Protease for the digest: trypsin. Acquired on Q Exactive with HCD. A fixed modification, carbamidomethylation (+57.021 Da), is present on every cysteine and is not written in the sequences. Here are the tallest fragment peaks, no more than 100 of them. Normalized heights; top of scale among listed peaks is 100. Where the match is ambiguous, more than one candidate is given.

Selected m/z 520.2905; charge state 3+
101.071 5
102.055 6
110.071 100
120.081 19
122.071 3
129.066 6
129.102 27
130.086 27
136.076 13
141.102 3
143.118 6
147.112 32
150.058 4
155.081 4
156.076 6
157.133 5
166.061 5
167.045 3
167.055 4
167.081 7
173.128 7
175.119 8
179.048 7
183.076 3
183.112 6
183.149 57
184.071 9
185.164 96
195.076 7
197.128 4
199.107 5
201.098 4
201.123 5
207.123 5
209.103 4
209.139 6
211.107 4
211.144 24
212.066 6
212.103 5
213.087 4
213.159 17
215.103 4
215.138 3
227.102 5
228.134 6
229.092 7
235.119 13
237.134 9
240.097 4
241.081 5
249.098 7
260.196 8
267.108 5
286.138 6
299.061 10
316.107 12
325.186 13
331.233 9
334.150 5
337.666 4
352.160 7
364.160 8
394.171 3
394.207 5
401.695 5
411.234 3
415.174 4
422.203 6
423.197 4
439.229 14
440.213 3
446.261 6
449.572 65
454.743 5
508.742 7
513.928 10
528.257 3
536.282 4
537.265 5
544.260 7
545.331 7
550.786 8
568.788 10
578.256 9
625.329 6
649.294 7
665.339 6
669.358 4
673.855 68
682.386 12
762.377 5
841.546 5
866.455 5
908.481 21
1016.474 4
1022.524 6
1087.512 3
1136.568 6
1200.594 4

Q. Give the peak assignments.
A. 147.112 [y1 +K] | 260.196 [y2 +L] | 331.233 [y3 +A] | 446.261 [y4 +D] | 545.331 [y5 +V] | 682.386 [y6 +H] | 908.481 [y8 +PE] | 454.743 [y8^2] | 1022.524 [y9 +N] | 1136.568 [y10 +N] | 568.788 [y10^2] | 625.329 [y11^2 +L] | 673.855 [y12^2 +P] | 449.572 [y12^3] | 213.159 [b2 +VI] | 129.102 [y1-18] | 130.086 [y1-17] | 665.339 [y12-17^2] | 185.164 [a2] | 183.149 [int. IP-28] | 199.107 [int. PE-28] | 201.098 [int. NN-28] | 209.139 [int. HV-28] | 211.144 [int. IP] | 212.103 [int. NP] | 215.103 [int. VD] | 227.102 [int. PE] | 228.134 [int. LN] | 229.092 [int. NN] | 237.134 [int. HV] | 249.098 [int. EH-18] | 267.108 [int. EH] | 286.138 [int. VDA] | 325.186 [int. PLN] | 352.160 [int. HVD] | 364.160 [int. PEH] | 423.197 [int. HVDA] | 439.229 [int. PLNN] | 536.282 [int. PLNNP] | 578.256 [int. PEHVD] | 649.294 [int. PEHVDA] | 102.055 [Imm-E] | 110.071 [Imm-H]

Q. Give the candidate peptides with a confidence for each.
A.
* VIPLNNPEHVDALK (confident, 99%)